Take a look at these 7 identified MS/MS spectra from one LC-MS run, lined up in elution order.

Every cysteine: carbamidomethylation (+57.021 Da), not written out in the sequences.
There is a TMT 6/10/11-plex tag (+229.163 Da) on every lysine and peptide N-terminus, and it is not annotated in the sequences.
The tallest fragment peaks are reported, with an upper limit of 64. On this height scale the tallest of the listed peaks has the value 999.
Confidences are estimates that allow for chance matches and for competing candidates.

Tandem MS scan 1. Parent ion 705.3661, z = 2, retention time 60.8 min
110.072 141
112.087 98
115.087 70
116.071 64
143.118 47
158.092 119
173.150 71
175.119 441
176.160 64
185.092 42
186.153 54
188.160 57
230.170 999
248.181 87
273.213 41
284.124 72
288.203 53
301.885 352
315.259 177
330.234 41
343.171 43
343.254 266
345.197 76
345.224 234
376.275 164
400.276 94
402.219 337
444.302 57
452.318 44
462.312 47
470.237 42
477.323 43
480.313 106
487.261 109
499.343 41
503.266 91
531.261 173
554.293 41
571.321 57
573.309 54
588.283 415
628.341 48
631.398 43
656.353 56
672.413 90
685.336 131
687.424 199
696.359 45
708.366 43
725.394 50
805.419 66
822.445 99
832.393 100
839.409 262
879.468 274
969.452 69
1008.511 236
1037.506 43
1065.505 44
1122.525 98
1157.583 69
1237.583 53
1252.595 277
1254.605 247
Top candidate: GDEGPPGPEGLR
Probability: 0.99
PTMs: only the fixed ones
Formula: C57[13C]4H97N16[15N]O21
Protein's organism: Mus musculus
Explained peaks: 230.170 -> cleaved tag, 175.119 -> y1, 588.283 -> b4, 402.219 -> b2, 879.468 -> y9, 839.409 -> b7, 1008.511 -> y10, 345.224 -> y3, 531.261 -> b3, 685.336 -> b5, 158.092 -> y1-NH3, 822.445 -> y8, 1122.525 -> b10, 112.087 -> immonium R-NH3, 503.266 -> a3, 284.124 -> internal EGP, 805.419 -> y8-NH3, 571.321 -> y5, 288.203 -> y2, 725.394 -> y7, 628.341 -> y6, 696.359 -> precursor-H2O++, 1065.505 -> b9, 1037.506 -> a9, 708.366 -> y7-NH3, 554.293 -> y5-NH3

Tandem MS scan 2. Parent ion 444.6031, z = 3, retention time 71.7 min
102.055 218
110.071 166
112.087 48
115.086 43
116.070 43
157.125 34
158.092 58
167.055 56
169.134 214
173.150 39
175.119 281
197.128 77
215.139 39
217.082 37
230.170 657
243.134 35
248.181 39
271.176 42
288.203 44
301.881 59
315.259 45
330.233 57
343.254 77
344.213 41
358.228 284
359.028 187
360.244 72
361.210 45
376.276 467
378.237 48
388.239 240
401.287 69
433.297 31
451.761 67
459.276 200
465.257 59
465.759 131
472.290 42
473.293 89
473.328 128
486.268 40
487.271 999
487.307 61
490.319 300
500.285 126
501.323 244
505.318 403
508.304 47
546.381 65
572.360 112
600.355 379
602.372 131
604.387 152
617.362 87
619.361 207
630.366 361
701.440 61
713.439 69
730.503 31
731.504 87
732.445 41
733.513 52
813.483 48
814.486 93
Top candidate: QEILENK
Probability: 0.99
PTMs: only the fixed ones
Formula: C53[13C]8H104N12[15N]2O18
Protein's organism: Mus musculus
Explained peaks: 487.271 -> b2, 230.170 -> cleaved tag, 376.276 -> y1, 600.355 -> b3, 490.319 -> y2, 358.228 -> b1, 102.055 -> immonium E, 619.361 -> y3, 459.276 -> a2, 572.360 -> a3, 473.293 -> y2-NH3, 713.439 -> b4, 330.233 -> a1, 732.445 -> y4

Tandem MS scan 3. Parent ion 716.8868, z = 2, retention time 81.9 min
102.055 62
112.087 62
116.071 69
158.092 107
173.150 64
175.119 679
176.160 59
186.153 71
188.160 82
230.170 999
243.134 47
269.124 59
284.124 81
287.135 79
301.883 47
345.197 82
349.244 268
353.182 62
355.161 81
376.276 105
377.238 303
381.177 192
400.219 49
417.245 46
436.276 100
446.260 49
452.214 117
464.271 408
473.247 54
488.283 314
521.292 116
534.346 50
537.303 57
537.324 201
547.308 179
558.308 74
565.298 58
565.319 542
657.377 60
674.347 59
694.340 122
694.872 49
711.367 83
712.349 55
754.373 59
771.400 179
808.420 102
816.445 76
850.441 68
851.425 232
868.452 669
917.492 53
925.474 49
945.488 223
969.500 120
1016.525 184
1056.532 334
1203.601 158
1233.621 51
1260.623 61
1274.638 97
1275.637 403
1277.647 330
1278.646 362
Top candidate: FSTPPGEALER
Probability: 0.99
PTMs: only the fixed ones
Formula: C61[13C]4H102N15[15N]O20
Protein's organism: Mus musculus
Explained peaks: 230.170 -> cleaved tag, 175.119 -> y1, 868.452 -> y8, 565.319 -> b3, 464.271 -> b2, 1056.532 -> y10, 488.283 -> y4, 377.238 -> b1, 349.244 -> a1, 851.425 -> y8-NH3, 945.488 -> b7, 537.324 -> a3, 381.177 -> internal PPGE, 1016.525 -> b8, 771.400 -> y7, 547.308 -> b3-H2O, 969.500 -> y9, 452.214 -> internal PPGEA, 158.092 -> y1-NH3, 436.276 -> a2, 284.124 -> internal PGE, 355.161 -> internal PGEA, 287.135 -> y2-NH3, 816.445 -> b6, 850.441 -> y8-H2O, 102.055 -> immonium E, 112.087 -> immonium R-NH3, 353.182 -> internal TPPG, 674.347 -> y6, 754.373 -> y7-NH3, 565.298 -> internal PPGEAL, 917.492 -> a7, 400.219 -> y3-NH3, 446.260 -> b2-H2O, 243.134 -> internal LE, 417.245 -> y3

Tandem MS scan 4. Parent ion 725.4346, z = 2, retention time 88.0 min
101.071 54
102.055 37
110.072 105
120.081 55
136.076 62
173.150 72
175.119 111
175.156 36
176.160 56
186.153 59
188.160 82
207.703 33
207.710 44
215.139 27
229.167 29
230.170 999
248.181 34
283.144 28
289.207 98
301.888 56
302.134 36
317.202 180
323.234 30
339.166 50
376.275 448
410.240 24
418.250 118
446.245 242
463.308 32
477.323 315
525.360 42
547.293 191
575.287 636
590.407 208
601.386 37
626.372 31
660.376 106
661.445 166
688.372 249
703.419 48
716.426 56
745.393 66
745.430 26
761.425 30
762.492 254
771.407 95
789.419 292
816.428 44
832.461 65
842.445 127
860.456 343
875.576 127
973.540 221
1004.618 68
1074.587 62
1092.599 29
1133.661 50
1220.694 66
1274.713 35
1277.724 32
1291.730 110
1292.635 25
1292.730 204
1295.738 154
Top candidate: SEEITALTK
Probability: 0.99
PTMs: only the fixed ones
Formula: C58[13C]8H114N12[15N]2O21
Protein's organism: Mus musculus
Explained peaks: 230.170 -> cleaved tag, 575.287 -> b3, 376.275 -> y1, 860.456 -> b6, 477.323 -> y2, 789.419 -> b5, 762.492 -> y5, 688.372 -> b4, 446.245 -> b2, 973.540 -> b7, 590.407 -> y3, 547.293 -> a3, 317.202 -> b1, 661.445 -> y4, 875.576 -> y6, 842.445 -> b6-H2O, 418.250 -> a2, 660.376 -> a4, 289.207 -> a1, 771.407 -> b5-H2O, 1004.618 -> y7, 832.461 -> a6, 1074.587 -> b8, 716.426 -> precursor-H2O++, 1133.661 -> y8, 102.055 -> immonium E, 761.425 -> a5, 215.139 -> internal IT

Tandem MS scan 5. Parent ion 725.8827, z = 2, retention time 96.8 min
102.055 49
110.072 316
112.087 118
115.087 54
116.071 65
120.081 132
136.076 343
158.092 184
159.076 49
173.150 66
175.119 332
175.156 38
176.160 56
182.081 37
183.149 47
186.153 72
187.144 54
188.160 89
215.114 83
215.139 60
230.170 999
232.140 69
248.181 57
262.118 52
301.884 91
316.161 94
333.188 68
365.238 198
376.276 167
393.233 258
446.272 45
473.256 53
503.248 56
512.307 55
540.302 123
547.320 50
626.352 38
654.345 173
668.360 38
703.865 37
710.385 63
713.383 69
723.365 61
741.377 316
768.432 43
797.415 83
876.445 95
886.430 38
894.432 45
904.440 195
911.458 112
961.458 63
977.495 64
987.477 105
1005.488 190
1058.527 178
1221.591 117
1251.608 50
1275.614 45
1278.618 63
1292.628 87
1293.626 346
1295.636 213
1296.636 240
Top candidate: YFNSYTLTGR
Probability: 0.99
PTMs: only the fixed ones
Formula: C64[13C]4H100N15[15N]O19
Protein's organism: Mus musculus
Explained peaks: 230.170 -> cleaved tag, 136.076 -> immonium Y, 175.119 -> y1, 741.377 -> b4, 393.233 -> b1, 365.238 -> a1, 904.440 -> b5, 1005.488 -> b6, 158.092 -> y1-NH3, 1058.527 -> y9, 654.345 -> b3, 120.081 -> immonium F, 540.302 -> b2, 112.087 -> immonium R-NH3, 911.458 -> y8, 987.477 -> b6-H2O, 876.445 -> a5, 316.161 -> y3-NH3, 797.415 -> y7, 215.114 -> y2-NH3, 713.383 -> a4, 232.140 -> y2, 333.188 -> y3, 977.495 -> a6, 710.385 -> y6, 723.365 -> b4-H2O, 215.139 -> internal TL, 512.307 -> a2, 187.144 -> internal TL-CO, 262.118 -> internal FN, 547.320 -> y5, 159.076 -> internal TG, 894.432 -> y8-NH3, 446.272 -> y4, 886.430 -> b5-H2O, 626.352 -> a3

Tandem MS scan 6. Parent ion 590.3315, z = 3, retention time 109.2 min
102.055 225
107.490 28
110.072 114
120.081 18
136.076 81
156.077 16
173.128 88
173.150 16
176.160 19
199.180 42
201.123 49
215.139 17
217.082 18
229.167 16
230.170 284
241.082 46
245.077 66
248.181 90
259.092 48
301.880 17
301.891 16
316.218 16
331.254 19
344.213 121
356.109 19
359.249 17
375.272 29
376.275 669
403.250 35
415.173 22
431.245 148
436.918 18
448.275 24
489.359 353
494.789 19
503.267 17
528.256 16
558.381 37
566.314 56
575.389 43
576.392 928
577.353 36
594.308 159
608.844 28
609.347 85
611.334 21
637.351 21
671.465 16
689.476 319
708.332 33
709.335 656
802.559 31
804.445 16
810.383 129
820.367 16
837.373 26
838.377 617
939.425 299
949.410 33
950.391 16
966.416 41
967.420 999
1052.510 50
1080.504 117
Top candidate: NSYDEEIISLK
Probability: 0.99
PTMs: only the fixed ones
Formula: C73[13C]8H131N15[15N]2O26
Protein's organism: Mus musculus
Explained peaks: 967.420 -> b6, 576.392 -> y3, 376.275 -> y1, 709.335 -> b4, 838.377 -> b5, 489.359 -> y2, 689.476 -> y4, 939.425 -> a6, 230.170 -> cleaved tag, 102.055 -> immonium E, 594.308 -> b3, 431.245 -> b2, 810.383 -> a5, 344.213 -> b1, 1080.504 -> b7, 173.128 -> internal IS-CO, 136.076 -> immonium Y, 245.077 -> internal DE, 566.314 -> a3, 1052.510 -> a7, 201.123 -> internal IS, 259.092 -> internal EE, 241.082 -> internal EE-H2O, 558.381 -> y3-H2O, 403.250 -> a2, 949.410 -> b6-H2O, 802.559 -> y5, 217.082 -> internal DE-CO, 359.249 -> y1-NH3, 316.218 -> a1, 671.465 -> y4-H2O, 950.391 -> b6-NH3, 820.367 -> b5-H2O

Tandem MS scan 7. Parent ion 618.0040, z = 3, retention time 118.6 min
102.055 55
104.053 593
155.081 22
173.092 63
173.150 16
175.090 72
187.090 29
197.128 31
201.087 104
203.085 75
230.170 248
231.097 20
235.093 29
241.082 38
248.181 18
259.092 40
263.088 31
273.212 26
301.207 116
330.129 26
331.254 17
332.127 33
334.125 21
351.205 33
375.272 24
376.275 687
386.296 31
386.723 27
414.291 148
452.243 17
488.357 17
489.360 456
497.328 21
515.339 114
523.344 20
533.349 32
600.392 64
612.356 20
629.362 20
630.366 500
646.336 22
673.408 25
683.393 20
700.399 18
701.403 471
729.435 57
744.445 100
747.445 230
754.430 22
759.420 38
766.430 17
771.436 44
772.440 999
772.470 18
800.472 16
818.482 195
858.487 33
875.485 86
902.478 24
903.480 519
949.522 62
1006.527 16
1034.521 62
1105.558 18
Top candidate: AITDAAMMAEELK
Probability: 0.99
PTMs: only the fixed ones
Formula: C74[13C]8H140N16[15N]2O25S2
Explained peaks: 772.440 -> b6, 376.275 -> y1, 104.053 -> immonium M, 903.480 -> b7, 630.366 -> b4, 701.403 -> b5, 489.360 -> y2, 230.170 -> cleaved tag, 747.445 -> y4, 818.482 -> y5, 414.291 -> b2, 301.207 -> b1, 515.339 -> b3, 201.087 -> internal AE, 744.445 -> a6, 875.485 -> a7, 203.085 -> internal AM, 175.090 -> internal AM-CO, 600.392 -> y3-H2O, 173.092 -> internal AE-CO, 949.522 -> y6, 1034.521 -> b8, 729.435 -> y4-H2O, 102.055 -> immonium E, 259.092 -> internal EE, 241.082 -> internal EE-H2O, 332.127 -> internal MAE, 386.296 -> a2, 263.088 -> internal MM, 235.093 -> internal MM-CO, 330.129 -> internal AEE, 273.212 -> a1, 673.408 -> a5, 754.430 -> b6-H2O, 334.125 -> internal AMM, 497.328 -> b3-H2O, 683.393 -> b5-H2O, 612.356 -> b4-H2O, 231.097 -> internal EE-CO, 1105.558 -> b9, 1006.527 -> a8, 800.472 -> y5-H2O

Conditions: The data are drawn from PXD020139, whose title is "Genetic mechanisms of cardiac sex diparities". The origin of the sample is Mus musculus. The study examines sex differences in mouse heart proteomes across the genetically diverse Collaborative Cross founder strains, in four core genotypes mice separating hormonal from chromosomal effects, and in embryonic day 9.5 hearts. Adult hearts were quantified with TMT 10-plex sets mixing sexes and strains or genotypes; embryonic hearts were analysed label-free. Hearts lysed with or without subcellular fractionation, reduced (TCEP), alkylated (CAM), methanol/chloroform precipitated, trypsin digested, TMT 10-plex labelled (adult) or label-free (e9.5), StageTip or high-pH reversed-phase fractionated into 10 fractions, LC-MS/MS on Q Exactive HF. Sample conditions: material: heart; mixed conditions: sexes and strains or genotypes in one TMT set; fraction: 3. Digest: trypsin. These are HCD spectra acquired on Q Exactive HF.